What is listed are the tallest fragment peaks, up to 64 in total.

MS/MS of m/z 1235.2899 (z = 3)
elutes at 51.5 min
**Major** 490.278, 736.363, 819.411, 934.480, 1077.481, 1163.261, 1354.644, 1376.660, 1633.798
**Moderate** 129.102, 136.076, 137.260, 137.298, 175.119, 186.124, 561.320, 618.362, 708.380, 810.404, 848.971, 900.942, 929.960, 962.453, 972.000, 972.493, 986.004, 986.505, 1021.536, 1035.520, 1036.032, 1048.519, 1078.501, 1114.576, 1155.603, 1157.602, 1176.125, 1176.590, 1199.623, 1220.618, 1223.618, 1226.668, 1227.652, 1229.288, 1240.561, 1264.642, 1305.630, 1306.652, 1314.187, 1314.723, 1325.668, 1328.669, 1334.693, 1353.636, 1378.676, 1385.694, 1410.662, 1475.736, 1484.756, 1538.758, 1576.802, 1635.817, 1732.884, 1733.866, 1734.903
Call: TDSRYLPEDYLGKVYGIVGTVAEQNPEFAPFAR at M+1
Estimated confidence: 0.90
Modified residues: none | Matched intensity: 65% | Observed mass: 3702.848 Da (M+1 peak)
Peaks accounted for: 136.076 Y immonium | 175.119 y1 | 186.124 int(GK) | 490.278 y4 | 561.320 y5 | 708.380 y6 | 736.363 b6 | 810.404 b14-H2O++ | 819.411 b14++ | 900.942 b15++ | 934.480 y8 | 962.453 b8 | 986.004 b17++ | 986.505 b17++ iso1 | 1035.520 b18++ | 1048.519 y9 | 1077.481 b9 | 1114.576 b20++ | 1155.603 b21-NH3++ | 1176.590 y10 | 1199.623 b22++ | 1223.618 y23-NH3++ | 1229.288 precursor-NH3+++ | 1240.561 b10 | 1305.630 y11 | 1353.636 b11 | 1354.644 b11 iso1 | 1376.660 y12 | 1410.662 b12 | 1475.736 y13 | 1538.758 b13 | 1576.802 y14 | 1633.798 y15 | 1732.884 y16 | 1734.903 y31-H2O++

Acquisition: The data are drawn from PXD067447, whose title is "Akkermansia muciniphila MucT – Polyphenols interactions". The analysed material came from Akkermansia muciniphila ATCC BAA-835. Conditions of this sample: strain: MucT (ATCC BAA-835); material: cells; medium: basal medium; treatment: vehicle control; time: 21 h. Cleaved with trypsin. Fragmentation was carried out by HCD, with Orbitrap Exploris 480 as the instrument.